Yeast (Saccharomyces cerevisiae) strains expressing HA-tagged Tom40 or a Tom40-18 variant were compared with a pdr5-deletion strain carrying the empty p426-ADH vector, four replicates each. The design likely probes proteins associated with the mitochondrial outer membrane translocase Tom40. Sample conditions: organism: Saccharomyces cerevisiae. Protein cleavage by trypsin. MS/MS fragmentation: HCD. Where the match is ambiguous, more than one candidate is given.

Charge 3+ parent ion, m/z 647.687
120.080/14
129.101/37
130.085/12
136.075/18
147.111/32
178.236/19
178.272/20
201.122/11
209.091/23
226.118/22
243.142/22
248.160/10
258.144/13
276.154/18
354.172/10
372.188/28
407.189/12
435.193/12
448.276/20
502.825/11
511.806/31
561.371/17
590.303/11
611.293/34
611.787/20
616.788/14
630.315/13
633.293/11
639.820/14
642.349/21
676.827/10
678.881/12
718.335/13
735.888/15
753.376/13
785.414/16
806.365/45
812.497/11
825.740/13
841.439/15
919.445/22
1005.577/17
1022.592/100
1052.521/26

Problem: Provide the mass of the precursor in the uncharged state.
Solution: That works out to 1940.039 Da: (m/z − 1.00728) × 3.

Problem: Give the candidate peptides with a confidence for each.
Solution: NKEVN[Deamidated]GYIPNHLISLTK (prob. 0.85); or something else (prob. 0.15)

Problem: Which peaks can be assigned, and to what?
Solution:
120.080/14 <n/a>
129.101/37 <y1-H2O>
130.085/12 <y1-NH3>
136.075/18 <Imm-Y>
147.111/32 <y1>
178.236/19 <n/a>
178.272/20 <n/a>
201.122/11 <int. IS>
209.091/23 <n/a>
226.118/22 <b2-NH3>
243.142/22 <b2>
248.160/10 <y2>
258.144/13 <int. KE>
276.154/18 <n/a>
354.172/10 <b3-H2O>
372.188/28 <b3>
407.189/12 <n/a>
435.193/12 <n/a>
448.276/20 <y4>
502.825/11 <n/a>
511.806/31 <y9++>
561.371/17 <y5>
590.303/11 <n/a>
611.293/34 <n/a>
611.787/20 <n/a>
616.788/14 <n/a>
630.315/13 <n/a>
633.293/11 <n/a>
639.820/14 <n/a>
642.349/21 <n/a>
676.827/10 <n/a>
678.881/12 <n/a>
718.335/13 <n/a>
735.888/15 <y13++>
753.376/13 <n/a>
785.414/16 <n/a>
806.365/45 <b7>
812.497/11 <n/a>
825.740/13 <n/a>
841.439/15 <y15-NH3++>
919.445/22 <b8>
1005.577/17 <y9-NH3>
1022.592/100 <y9>
1052.521/26 <n/a>

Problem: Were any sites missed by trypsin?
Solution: 1, on the C-terminal side of K2.

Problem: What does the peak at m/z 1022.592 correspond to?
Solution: m/z 1022.592 is y9: the last 9 residues (PNHLISLTK), charge 1+.

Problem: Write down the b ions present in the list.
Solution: b2, b3, b7 and b8.